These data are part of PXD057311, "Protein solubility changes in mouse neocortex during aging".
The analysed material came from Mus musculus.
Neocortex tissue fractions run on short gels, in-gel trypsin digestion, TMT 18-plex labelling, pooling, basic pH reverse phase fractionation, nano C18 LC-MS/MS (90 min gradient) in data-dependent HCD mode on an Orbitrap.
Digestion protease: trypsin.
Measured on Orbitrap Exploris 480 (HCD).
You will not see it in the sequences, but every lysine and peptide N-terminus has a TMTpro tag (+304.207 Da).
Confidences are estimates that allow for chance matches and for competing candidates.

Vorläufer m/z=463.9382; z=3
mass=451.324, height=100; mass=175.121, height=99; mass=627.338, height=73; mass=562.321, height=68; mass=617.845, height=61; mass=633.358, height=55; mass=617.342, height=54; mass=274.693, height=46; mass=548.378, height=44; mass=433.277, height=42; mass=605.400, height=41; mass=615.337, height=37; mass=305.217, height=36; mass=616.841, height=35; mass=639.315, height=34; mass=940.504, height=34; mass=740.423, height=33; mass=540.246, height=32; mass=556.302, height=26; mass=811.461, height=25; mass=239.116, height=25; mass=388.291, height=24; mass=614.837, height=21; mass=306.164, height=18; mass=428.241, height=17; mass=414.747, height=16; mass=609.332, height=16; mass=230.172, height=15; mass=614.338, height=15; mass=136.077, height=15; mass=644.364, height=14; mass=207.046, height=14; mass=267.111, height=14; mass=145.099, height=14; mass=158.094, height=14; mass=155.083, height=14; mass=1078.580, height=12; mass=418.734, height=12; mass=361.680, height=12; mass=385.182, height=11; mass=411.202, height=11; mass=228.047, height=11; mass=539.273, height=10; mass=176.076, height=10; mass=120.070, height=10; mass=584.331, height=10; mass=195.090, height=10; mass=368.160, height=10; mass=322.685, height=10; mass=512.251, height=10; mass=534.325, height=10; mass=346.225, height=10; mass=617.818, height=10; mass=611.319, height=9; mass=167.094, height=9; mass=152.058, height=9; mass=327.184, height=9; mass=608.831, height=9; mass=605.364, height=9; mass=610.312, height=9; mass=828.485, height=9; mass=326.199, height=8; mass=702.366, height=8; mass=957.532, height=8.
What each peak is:
175.121,y1
627.338,y5-NH3
562.321,b2
633.358,b3
433.277,b1
305.217,whole tag
940.504,y8-NH3
740.423,y6-NH3
556.302,y4-NH3
811.461,y7-NH3
428.241,y3-NH3
414.747,y7^2
644.364,y5
158.094,y1-NH3
322.685,y5^2
534.325,a2
605.364,a3
828.485,y7
957.532,y8
Rank 1: QEAIAQNRR
Reliability: 0.99
Mods: only the fixed ones | Theoretical neutral mass: 1388.7809 Da | Mass error: +8.5 ppm | Intensity explained: 39% | Bonds covered: 5 of 8 | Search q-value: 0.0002 | Protein: Pre-mRNA-processing-splicing factor 8 (Prpf8, Q99PV0) | Measured neutral mass: 1388.793 Da | Residues the ladder does not order: A5-R8